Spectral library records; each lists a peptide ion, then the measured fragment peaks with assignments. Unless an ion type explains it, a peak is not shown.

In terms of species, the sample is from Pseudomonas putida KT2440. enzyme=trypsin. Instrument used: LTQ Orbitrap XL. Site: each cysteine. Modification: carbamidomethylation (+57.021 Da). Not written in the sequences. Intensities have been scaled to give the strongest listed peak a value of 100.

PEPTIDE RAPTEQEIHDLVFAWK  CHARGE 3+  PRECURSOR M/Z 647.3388
147.113	39	y1
159.091	76	immonium W
333.193	23	y2
508.270	34	y8++
589.283	100	b10++
695.358	67	b12++
768.894	11	b13++
812.391	59	b7
878.485	19	y7
925.476	31	b8
Confidence: 99%

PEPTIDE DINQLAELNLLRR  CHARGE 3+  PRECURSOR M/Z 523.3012
175.118	18	y1
201.123	100	a2
229.117	6	b2
492.802	34	y8++
549.341	34	y9++
613.371	15	y10++
661.876	11	y11-NH3++
670.393	95	y11++
Confidence: 99%

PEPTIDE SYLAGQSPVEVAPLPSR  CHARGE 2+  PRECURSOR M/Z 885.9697
223.107	14	a2
251.102	53	b2
359.202	26	y3
364.184	44	b3
640.373	37	y6
1064.605	100	y10
1151.640	63	y11
1336.716	51	y13
1407.746	17	y14
Confidence: 90%

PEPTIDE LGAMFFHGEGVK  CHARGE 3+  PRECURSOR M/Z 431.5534
104.053	29	immonium M
110.071	9	immonium H
120.081	100	immonium F
129.102	38	y1-H2O
130.086	13	y1-NH3
147.112	31	y1
171.112	17	b2
460.732	11	y8++
489.266	11	y5
526.255	3	y9++
590.284	6	y11++
626.326	15	y6
773.397	19	y7
920.455	10	y8
Confidence: 99%

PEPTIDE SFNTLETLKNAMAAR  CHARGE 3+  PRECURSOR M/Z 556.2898
120.081	48	immonium F
175.119	10	y1
187.142	3	internal-TL-CO
207.113	100	a2
215.138	3	internal-TL
216.098	6	internal-NT
235.105	6	b2
609.337	3	y11++
633.314	8	y6
659.859	11	y12++
707.882	3	y13-H2O++
708.376	6	y13-NH3++
716.880	25	y13++
761.402	3	y7
975.536	6	y9
1104.579	3	y10
Confidence: 99%